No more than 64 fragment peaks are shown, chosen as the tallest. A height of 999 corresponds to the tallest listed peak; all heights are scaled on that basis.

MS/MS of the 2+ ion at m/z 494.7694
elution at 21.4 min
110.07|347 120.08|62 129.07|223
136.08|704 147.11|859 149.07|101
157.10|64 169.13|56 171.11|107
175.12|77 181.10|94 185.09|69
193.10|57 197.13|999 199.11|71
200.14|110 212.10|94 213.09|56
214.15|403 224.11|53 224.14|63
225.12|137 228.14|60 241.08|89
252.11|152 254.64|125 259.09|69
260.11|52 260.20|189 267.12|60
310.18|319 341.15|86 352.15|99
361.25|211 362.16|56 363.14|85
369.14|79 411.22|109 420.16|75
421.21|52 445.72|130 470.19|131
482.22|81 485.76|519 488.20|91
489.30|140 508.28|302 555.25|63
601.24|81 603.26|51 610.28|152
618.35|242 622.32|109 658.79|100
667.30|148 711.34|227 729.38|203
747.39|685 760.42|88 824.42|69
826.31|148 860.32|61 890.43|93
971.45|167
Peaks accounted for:
| m/z | ion |
|---|---|
| 147.11 | y1 |
| 260.20 | y2 |
| 361.25 | y3 |
| 489.30 | y4 |
| 618.35 | y5 |
| 747.39 | y6 |
| 729.38 | y6-H2O |
| 224.14 | b2-H2O |
| 225.12 | b2-NH3 |
| 482.22 | b4-H2O |
| 610.28 | b5-H2O |
| 711.34 | b6-H2O |
| 824.42 | b7-H2O |
| 214.15 | a2 |
| 485.76 | precursor-H2O^2+ |
| 488.20 | EEQT internal |
Putative peptide: QIEEQTIK
Conf.: almost certain
Alternatives: n/a
Molecular formula: C42H73N11O16; Calculated monoisotopic mass: 987.5237 Da; Intensity explained: 39%; Bonds covered: 6 of 7; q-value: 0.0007; Protein match: Radixin (RDX, P35241); Taxon: Homo sapiens
Probable co-eluting peptide: MQNHGYENPTYK, 3+, precursor 494.55. Ions: b2 260.11, y2 310.18, y3 411.22, y4 508.28, y5 622.32, y8 971.45

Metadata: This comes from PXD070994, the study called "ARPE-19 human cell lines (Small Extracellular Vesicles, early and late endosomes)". The analysed material came from Homo sapiens. enzyme=trypsin. Which instrument? Q Exactive HF.